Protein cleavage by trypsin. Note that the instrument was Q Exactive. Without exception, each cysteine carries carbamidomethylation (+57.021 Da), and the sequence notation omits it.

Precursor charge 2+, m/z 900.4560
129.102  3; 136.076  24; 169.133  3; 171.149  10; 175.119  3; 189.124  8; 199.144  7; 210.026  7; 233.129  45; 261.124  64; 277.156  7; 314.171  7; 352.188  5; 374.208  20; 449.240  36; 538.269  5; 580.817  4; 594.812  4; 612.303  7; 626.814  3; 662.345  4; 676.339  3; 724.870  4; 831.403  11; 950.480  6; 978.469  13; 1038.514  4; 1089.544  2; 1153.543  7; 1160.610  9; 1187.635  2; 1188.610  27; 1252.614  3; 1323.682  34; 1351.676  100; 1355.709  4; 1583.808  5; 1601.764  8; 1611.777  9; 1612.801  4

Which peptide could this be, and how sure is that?
VVDMTERFPLYPYLG
Reliability: 0.99

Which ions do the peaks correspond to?
189.124 y2; 352.188 y3; 449.240 y4; 612.303 y5; 1355.709 y11; 1601.764 y13; 199.144 b2; 314.171 b3; 831.403 b7; 978.469 b8; 538.269 b9++; 1188.610 b10; 594.812 b10++; 1351.676 b11; 676.339 b11++; 724.870 b12++; 1611.777 b13; 171.149 a2; 950.480 a8; 1160.610 a10; 1323.682 a11; 233.129 YP-CO internal; 261.124 YP internal; 277.156 LY internal; 374.208 PLY internal; 136.076 imm(Y)

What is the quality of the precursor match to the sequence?
That is an error of +0.6 ppm, since the calculated m/z is 900.4555.

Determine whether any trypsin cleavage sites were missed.
1 in total, after R7.

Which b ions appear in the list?
b2, b3, b7, b8, b9, b10, b11, b12 and b13.

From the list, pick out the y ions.
y2, y3, y4, y5, y11 and y13.